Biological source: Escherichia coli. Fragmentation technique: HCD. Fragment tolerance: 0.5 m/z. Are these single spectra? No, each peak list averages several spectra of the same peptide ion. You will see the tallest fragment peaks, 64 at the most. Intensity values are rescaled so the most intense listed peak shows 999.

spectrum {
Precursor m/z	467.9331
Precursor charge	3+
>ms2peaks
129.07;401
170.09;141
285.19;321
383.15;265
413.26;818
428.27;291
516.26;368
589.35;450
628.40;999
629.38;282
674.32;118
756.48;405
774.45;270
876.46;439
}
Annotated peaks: 628.40 y5; 413.26 b4; 876.46 y7; 756.48 b7-H2O; 629.38 y5 M+1; 774.45 b7; 383.15 y3-NH3
Possible peptides:
1. KGQVLFTIDQPR [probable]
Elemental formula: C63H104N18O18; Calculated mass: 1400.7776 Da; Bonds covered: 3 of 11